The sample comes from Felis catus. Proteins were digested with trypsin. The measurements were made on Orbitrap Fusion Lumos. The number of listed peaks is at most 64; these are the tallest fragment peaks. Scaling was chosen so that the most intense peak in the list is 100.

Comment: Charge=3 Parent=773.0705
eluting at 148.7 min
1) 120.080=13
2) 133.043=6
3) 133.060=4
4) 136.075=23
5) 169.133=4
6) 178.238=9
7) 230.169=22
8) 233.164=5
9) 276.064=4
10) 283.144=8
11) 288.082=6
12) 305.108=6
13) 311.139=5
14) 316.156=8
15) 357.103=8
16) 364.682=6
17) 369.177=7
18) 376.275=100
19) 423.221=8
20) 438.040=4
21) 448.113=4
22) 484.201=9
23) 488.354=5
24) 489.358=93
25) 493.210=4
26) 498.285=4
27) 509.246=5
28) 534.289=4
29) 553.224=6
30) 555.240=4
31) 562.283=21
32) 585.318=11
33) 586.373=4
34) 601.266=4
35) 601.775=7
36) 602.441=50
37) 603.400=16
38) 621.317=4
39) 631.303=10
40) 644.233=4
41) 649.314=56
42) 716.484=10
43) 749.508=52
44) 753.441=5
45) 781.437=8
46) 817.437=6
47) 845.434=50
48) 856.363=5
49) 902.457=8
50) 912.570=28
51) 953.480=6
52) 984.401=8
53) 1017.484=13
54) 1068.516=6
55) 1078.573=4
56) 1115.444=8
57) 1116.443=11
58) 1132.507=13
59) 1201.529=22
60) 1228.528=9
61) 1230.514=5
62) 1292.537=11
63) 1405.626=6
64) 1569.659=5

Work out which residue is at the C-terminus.
Lysine, i.e. K.

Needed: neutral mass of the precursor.
In daltons, 2316.190, from (m/z − 1.00728) × 3.

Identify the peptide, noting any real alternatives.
{"(tmt)-M(ox)GQSPVGDDC(cam)LYFLLK(tmt)": "99%"}

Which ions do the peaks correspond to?
mz,ion
376.28,y1
489.36,y2
602.44,y3
749.51,y4
912.57,y5
562.28,b3
649.31,b4
845.43,b6
902.46,b7
1017.48,b8
1132.51,b9
1292.54,b10
1405.63,b11
498.29,b3-CH4SO
585.32,b4-CH4SO
631.30,b4-H2O
781.44,b6-CH4SO
953.48,b8-CH4SO
1068.52,b9-CH4SO
534.29,a3
621.32,a4
817.44,a6
276.06,internal-DC(cam)
283.14,internal-YF-CO
288.08,internal-GDD
311.14,internal-YF
369.18,internal-PVGD
448.11,internal-GDDC(cam)
484.20,internal-PVGDD
644.23,internal-PVGDDC(cam)
120.08,F immonium
133.04,C(cam) immonium
136.08,Y immonium
230.17,intact tag

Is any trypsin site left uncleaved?
Missed sites: 0.